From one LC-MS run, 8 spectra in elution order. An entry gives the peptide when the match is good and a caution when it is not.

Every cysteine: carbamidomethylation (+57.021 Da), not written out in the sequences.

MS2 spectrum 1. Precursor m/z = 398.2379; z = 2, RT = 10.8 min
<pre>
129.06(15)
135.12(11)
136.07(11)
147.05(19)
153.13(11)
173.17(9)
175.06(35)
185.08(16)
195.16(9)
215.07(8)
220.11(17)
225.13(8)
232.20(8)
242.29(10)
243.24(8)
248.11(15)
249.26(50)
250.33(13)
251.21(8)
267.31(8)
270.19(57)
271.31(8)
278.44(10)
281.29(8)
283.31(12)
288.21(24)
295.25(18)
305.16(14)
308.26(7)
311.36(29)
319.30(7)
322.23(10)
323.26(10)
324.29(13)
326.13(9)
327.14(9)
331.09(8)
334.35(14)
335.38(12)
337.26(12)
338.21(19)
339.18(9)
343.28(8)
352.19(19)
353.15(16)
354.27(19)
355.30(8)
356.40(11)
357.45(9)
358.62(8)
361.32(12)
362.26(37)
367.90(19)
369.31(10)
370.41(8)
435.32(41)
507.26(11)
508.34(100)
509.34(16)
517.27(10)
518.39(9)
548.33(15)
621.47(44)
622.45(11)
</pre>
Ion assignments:
mz,ion
153.13,y1
281.29,y2
508.34,y4
621.47,y5
175.06,b2
288.21,b3
135.12,y1-H2O
270.19,b3-H2O
147.05,a2
509.34,y4 M+1
622.45,y5 M+1
Likeliest peptide: SSIINQK[Label:13C(6)]
Est. probability: 95%
PTMs: a heavy SILAC label on K7
Elemental formula: C27[13C]6H60N10O12
Theoretical neutral mass: 794.4593 Da
From protein: Mitochondrial metal transporter 1 (MMT1, Q03218)
Observed mass: 794.461 Da
Order not fixed by the main ion series: I4-N5

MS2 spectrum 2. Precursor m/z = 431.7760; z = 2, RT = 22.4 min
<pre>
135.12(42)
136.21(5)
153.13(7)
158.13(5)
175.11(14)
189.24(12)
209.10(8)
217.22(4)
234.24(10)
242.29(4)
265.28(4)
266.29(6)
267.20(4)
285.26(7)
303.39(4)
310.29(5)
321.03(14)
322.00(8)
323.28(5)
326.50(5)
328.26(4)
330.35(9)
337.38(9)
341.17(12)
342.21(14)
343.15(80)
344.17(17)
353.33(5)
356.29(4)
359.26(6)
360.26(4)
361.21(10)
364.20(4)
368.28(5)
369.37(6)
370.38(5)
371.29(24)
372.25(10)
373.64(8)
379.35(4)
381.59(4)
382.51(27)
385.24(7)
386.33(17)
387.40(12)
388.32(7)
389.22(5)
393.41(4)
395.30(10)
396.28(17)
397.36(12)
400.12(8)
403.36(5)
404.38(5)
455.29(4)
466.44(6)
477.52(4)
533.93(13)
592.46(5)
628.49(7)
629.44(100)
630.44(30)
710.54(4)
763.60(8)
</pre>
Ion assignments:
mz,ion
153.13,y1
266.29,y2
337.38,y3
466.44,y4
629.44,y5
763.60,y6
382.51,y6 2+
234.24,b2
710.54,b6
135.12,y1-H2O
217.22,b2-NH3
379.35,b3-H2O
369.37,a3
630.44,y5 M+1
Likeliest peptide: VK[Label:13C(6)]YEALK[Label:13C(6)]
Est. probability: 99%
PTMs: a heavy SILAC label on K2 and a heavy SILAC label on K7
Elemental formula: C28[13C]12H67N9O11
Theoretical neutral mass: 861.5363 Da
From protein: V-type proton ATPase subunit H (VMA13, P41807)
Observed mass: 861.537 Da
Order not fixed by the main ion series: none

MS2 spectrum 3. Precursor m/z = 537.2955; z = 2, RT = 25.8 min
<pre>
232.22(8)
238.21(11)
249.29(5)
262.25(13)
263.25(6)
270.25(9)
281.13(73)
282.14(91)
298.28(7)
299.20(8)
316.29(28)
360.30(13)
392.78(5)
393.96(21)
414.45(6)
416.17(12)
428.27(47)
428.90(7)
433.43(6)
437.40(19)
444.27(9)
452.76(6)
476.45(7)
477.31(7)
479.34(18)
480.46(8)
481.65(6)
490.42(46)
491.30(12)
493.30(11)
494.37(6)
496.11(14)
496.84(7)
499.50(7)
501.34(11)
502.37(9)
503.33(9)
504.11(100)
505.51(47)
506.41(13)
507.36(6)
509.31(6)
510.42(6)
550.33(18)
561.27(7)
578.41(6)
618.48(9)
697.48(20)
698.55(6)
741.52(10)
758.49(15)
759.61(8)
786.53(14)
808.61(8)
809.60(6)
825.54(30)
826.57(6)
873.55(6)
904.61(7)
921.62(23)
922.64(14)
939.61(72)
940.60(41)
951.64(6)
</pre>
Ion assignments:
mz,ion
316.29,y2
479.34,y3
550.33,y4
697.48,y5
825.54,y6
939.61,y7
249.29,b2
758.49,b6
921.62,b7
299.20,y2-NH3
232.22,b2-NH3
360.30,b3-NH3
578.41,b5-NH3
741.52,b6-NH3
904.61,b7-NH3
698.55,y5 M+1
759.61,b6 M+1
826.57,y6 M+1
922.64,b7 M+1
940.60,y7 M+1
Likeliest peptide: K[Label:13C(6)]NQFAYYK[Label:13C(6)]
Est. probability: 99%
PTMs: a heavy SILAC label on K1 and a heavy SILAC label on K8
Elemental formula: C39[13C]12H72N12O13
Theoretical neutral mass: 1072.5744 Da
From protein: Pleckstrin homology domain protein OPY1 (OPY1, P38271)
Observed mass: 1072.576 Da
Order not fixed by the main ion series: none

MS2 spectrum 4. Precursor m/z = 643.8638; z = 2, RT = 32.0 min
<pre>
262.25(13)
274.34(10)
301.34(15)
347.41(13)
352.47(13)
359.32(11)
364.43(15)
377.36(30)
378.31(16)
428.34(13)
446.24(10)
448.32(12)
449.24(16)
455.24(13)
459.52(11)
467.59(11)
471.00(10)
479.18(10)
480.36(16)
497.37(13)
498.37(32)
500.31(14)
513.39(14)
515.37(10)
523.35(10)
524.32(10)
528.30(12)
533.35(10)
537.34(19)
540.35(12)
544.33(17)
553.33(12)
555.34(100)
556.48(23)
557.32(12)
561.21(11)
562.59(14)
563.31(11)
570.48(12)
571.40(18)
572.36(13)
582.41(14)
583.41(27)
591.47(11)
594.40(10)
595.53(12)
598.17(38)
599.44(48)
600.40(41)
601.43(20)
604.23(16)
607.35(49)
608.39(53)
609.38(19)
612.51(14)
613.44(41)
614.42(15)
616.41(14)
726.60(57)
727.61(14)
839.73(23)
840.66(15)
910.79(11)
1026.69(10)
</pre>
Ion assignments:
mz,ion
364.43,y3
498.37,y4
613.44,y5
726.60,y6
839.73,y7
910.79,y8
570.48,y10 2+
262.25,b2
377.36,b3
448.32,b4
595.53,y5-H2O
359.32,b3-H2O
544.33,b5-NH3
614.42,y5 M+1
727.61,y6 M+1
840.66,y7 M+1
Likeliest peptide: FNDAILDK[Label:13C(6)]PNK[Label:13C(6)]
Est. probability: 99%
PTMs: a heavy SILAC label on K8 and a heavy SILAC label on K11
Elemental formula: C45[13C]12H91N15O18
Theoretical neutral mass: 1285.7069 Da
From protein: Ubiquitin thioesterase OTU1 (OTU1, P43558)
Observed mass: 1285.713 Da
Order not fixed by the main ion series: P9-K11

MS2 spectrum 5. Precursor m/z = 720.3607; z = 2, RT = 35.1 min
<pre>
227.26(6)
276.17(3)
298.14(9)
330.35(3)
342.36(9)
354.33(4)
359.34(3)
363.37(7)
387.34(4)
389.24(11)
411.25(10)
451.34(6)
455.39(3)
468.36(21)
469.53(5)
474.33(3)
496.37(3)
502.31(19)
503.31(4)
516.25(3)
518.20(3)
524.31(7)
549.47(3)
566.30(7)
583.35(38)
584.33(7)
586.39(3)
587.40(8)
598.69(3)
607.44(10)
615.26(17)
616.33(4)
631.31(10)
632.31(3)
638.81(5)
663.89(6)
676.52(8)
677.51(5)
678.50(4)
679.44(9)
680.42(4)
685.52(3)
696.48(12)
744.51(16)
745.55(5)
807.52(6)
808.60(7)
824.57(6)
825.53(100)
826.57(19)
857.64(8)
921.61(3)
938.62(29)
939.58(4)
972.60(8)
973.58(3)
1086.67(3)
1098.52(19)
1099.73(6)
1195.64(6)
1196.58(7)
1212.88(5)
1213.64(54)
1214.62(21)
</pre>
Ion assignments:
mz,ion
354.33,y3
468.36,y4
583.35,y5
696.48,y6
825.53,y7
938.62,y8
1098.52,y9
1213.64,y10
607.44,y10 2+
663.89,y11 2+
227.26,b2
342.36,b3
502.31,b4
615.26,b5
744.51,b6
857.64,b7
972.60,b8
1086.67,b9
451.34,y4-NH3
566.30,y5-NH3
679.44,y6-NH3
807.52,y7-H2O
921.61,y8-NH3
1195.64,y10-H2O
1196.58,y10-NH3
474.33,a4
587.40,a5
469.53,y4 M+1
503.31,b4 M+1
584.33,y5 M+1
616.33,b5 M+1
680.42,y6-NH3 M+1
745.55,b6 M+1
826.57,y7 M+1
939.58,y8 M+1
973.58,b8 M+1
1214.62,y10 M+1
Likeliest peptide: IIDCIELDNNSK[Label:13C(6)]
Est. probability: 99%
PTMs: a heavy SILAC label on K12
Elemental formula: C53[13C]6H100N16O23S
Theoretical neutral mass: 1438.7069 Da
From protein: Pleckstrin homology domain protein OPY1 (OPY1, P38271)
Observed mass: 1438.707 Da
Order not fixed by the main ion series: N10-K12

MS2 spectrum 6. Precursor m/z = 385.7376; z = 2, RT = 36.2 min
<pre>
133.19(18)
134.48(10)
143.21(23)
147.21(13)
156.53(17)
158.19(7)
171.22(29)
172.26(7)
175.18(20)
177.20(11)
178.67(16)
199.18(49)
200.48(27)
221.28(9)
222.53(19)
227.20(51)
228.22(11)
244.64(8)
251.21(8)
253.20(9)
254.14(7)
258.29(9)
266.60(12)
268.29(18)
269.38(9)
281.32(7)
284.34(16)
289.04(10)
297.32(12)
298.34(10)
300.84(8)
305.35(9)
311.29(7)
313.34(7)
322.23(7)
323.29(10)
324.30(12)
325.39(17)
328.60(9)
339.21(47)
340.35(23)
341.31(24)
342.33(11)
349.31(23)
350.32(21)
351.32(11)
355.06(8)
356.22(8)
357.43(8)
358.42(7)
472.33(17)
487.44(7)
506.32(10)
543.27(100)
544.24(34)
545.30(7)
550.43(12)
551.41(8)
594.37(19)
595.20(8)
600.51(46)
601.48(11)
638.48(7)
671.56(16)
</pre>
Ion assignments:
mz,ion
472.33,y3
543.27,y4
600.51,y5
300.84,y5 2+
171.22,b2
281.32,b4-H2O
143.21,a2
544.24,y4 M+1
601.48,y5 M+1
Likeliest peptide: IGGAR[Label:13C(6)]ER[Label:13C(6)]
Est. probability: 75%
Observed mass: 769.461 Da

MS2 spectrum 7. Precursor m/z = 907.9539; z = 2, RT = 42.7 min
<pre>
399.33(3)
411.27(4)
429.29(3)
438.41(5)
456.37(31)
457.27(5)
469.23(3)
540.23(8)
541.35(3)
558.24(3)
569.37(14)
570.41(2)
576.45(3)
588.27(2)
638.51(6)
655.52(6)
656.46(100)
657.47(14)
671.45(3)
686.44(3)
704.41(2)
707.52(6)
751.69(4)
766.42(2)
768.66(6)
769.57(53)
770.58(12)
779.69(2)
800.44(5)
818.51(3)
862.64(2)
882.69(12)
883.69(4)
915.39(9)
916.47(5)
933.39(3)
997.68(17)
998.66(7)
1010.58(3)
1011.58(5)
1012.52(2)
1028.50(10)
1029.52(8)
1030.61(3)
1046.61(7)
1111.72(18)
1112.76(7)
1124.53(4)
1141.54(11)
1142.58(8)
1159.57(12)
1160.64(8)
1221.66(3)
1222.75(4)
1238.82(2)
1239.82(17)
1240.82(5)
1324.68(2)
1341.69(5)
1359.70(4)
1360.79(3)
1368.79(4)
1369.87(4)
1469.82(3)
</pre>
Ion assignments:
mz,ion
399.33,y3
456.37,y4
569.37,y5
656.46,y6
769.57,y7
882.69,y8
997.68,y9
1111.72,y10
1239.82,y11
1368.79,y12
1469.82,y13
704.41,b6
818.51,b7
933.39,b8
1046.61,b9
1159.57,b10
1359.70,b12
438.41,y4-H2O
638.51,y6-H2O
1222.75,y11-NH3
429.29,b4-H2O
558.24,b5-H2O
686.44,b6-H2O
800.44,b7-H2O
915.39,b8-H2O
1028.50,b9-H2O
1141.54,b10-H2O
1341.69,b12-H2O
457.27,y4 M+1
570.41,y5 M+1
657.47,y6 M+1
770.58,y7 M+1
883.69,y8 M+1
998.66,y9 M+1
1112.76,y10 M+1
1160.64,b10 M+1
1240.82,y11 M+1
1360.79,b12 M+1
1369.87,y12 M+1
Likeliest peptide: ESETEQNDIISLGTIR[Label:13C(6)15N(4)]
Est. probability: 99%
PTMs: a heavy SILAC label on R16
Elemental formula: C68[13C]6H125N17[15N]4O31
Theoretical neutral mass: 1813.8933 Da
From protein: Mitochondrial metal transporter 1 (MMT1, Q03218)
Observed mass: 1813.893 Da
Order not fixed by the main ion series: E1-E3, T14-R16

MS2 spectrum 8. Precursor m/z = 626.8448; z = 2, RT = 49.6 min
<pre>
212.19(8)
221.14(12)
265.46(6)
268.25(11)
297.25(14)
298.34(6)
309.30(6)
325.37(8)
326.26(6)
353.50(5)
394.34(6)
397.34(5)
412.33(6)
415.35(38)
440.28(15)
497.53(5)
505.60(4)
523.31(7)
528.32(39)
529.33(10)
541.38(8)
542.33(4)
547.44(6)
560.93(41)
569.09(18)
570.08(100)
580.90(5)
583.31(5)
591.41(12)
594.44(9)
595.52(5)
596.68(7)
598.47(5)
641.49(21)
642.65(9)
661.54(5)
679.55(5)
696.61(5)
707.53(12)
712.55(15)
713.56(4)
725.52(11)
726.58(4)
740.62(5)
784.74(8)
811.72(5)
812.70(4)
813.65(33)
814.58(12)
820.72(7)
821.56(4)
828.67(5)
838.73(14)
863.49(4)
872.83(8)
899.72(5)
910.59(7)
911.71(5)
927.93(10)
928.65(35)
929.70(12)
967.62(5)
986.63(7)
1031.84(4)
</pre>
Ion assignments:
mz,ion
268.25,y2
415.35,y3
528.32,y4
641.49,y5
712.55,y6
813.65,y7
928.65,y8
570.08,y10 2+
598.47,y11 2+
212.19,b3
325.37,b4
440.28,b5
541.38,b6
725.52,b8
397.34,y3-H2O
910.59,y8-H2O
560.93,y10-H2O 2+
523.31,b6-H2O
594.44,b7-H2O
707.53,b8-H2O
967.62,b10-H2O
297.25,a4
412.33,a5
529.33,y4 M+1
642.65,y5 M+1
713.56,y6 M+1
726.58,b8 M+1
814.58,y7 M+1
929.70,y8 M+1
Likeliest peptide: GGPLDTAILFDK[Label:13C(6)]
Est. probability: 99%
PTMs: a heavy SILAC label on K12
Elemental formula: C51[13C]6H91N13O18
Theoretical neutral mass: 1251.6806 Da
From protein: Carbamoyl phosphate synthase arginine-specific small chain (CPA1, P07258)
Observed mass: 1251.675 Da
Order not fixed by the main ion series: D11-K12

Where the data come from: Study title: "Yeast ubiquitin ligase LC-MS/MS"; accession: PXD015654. In terms of species, the sample is from Saccharomyces cerevisiae. SILAC light/heavy Lys/Arg cultures mixed 1:1, glass-bead lysis under denaturing conditions, Ni-NTA enrichment of ubiquitin conjugates, 10% SDS-PAGE gel slices, in-gel trypsin digestion; LC-MS/MS on LTQ Orbitrap Velos. Recorded for this sample: material: cells; medium: synthetic complete medium (SILAC light/heavy); time: early logarithmic phase. The digest was prepared with trypsin. Acquisition: CID on LTQ Orbitrap Velos. Fragment tolerance: 0.5 m/z.